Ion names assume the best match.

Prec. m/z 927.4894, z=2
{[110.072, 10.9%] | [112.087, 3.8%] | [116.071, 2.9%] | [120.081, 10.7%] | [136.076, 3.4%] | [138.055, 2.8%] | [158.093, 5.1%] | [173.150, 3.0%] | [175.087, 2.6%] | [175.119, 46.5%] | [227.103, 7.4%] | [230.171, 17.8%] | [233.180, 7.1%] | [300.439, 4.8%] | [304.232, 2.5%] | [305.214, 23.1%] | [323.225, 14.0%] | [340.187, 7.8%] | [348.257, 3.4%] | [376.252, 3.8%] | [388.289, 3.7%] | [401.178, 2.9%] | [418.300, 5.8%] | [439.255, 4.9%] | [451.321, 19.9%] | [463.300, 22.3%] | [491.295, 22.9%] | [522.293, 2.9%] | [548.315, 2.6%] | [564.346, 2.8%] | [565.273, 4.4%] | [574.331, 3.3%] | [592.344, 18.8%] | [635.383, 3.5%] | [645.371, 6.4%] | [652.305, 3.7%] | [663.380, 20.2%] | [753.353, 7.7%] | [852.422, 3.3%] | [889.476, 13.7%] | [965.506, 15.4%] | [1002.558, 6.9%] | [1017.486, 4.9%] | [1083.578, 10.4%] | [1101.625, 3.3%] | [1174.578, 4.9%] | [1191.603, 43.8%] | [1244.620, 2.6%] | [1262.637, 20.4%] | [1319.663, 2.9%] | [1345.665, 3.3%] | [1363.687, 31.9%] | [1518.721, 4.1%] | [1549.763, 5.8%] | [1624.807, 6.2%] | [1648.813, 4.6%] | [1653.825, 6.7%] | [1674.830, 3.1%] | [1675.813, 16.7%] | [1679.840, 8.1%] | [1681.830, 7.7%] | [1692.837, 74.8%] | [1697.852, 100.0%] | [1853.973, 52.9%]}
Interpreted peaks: 175.119 y_1; 565.273 y_4; 652.305 y_5; 753.353 y_6; 852.422 y_7; 965.506 y_8; 1191.603 y_10; 1262.637 y_11; 1363.687 y_12; 491.295 b_1; 592.344 b_2; 663.380 b_3; 889.476 b_5; 1002.558 b_6; 1101.625 b_7; 158.093 y_1-NH3; 401.178 y_3-NH3; 1174.578 y_10-NH3; 1244.620 y_11-H2O; 1345.665 y_12-H2O; 574.331 b_2-H2O; 645.371 b_3-H2O; 463.300 a_1; 564.346 a_2; 635.383 a_3; 1853.973 p; 227.103 internal PE; 340.187 internal PEL; 439.255 internal PELV; 112.087 imm(R-NH3); 120.081 imm(F); 305.214 cleaved tag
Call: (tmtpro)-WTAPELVTSFQDR - 99%
Modified residues: a TMTpro tag on the N-terminus | Elemental formula: C78[13C]7H129N19[15N]2O25 | Share of listed intensity explained: 54% | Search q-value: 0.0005 | Taxon: Homo sapiens

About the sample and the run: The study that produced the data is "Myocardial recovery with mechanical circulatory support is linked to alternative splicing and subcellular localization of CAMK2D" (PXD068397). The sample material stems from Homo sapiens. Peptides were produced with trypsin as the protease. Instrument | Q Exactive HF-X. Fragment peaks have been charge-reduced to 1+ wherever their charge could be determined.